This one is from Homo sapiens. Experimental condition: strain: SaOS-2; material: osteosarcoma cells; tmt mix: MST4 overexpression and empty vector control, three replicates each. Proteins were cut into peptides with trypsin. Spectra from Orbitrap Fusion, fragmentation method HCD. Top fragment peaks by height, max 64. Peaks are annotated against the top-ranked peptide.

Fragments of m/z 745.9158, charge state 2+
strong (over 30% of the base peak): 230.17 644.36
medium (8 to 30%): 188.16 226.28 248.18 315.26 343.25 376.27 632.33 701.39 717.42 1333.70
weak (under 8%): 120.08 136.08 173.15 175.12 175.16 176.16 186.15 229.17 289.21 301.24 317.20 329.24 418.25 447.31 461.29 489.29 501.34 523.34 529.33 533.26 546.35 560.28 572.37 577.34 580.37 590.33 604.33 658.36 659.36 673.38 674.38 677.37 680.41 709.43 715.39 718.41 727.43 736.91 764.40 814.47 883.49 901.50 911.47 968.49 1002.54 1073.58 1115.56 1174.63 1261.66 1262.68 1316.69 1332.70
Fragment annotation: y1 +K(+229.16) at 376.27 | y2 +F at 523.34 | y3 +G at 580.37 | y4 +F at 727.43 | y5 +S at 814.47 | y6 +S at 901.50 | y7 +T at 1002.54 | y8 +A at 1073.58 | y9 +T at 1174.63 | b1 +(+229.16)-S at 317.20 | b2 +T at 418.25 | b3 +A at 489.29 | b4 +T at 590.33 | b5 +S at 677.37 | b6 +S at 764.40 | b7 +F at 911.47 | b8 +G at 968.49 | b9 +F at 1115.56 | y6-H2O at 883.49 | b5-H2O at 659.36 | a1 at 289.21 | a3 at 461.29 | prec-H2O++ at 736.91 | F immonium at 120.08 | whole tag at 230.17
Ranked matches: {"(+229.16)-STATSSFGFK(+229.16)": "99%"}
Mods: a TMT 6/10/11-plex tag on the N-terminus and a TMT 6/10/11-plex tag on K10 | Elemental formula: C62[13C]8H109N13[15N]2O20 | Theoretical neutral mass: 1489.8182 Da | Precursor error: -0.8 ppm | Matched intensity: 40% | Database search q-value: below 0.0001 | Measured neutral mass: 1489.817 Da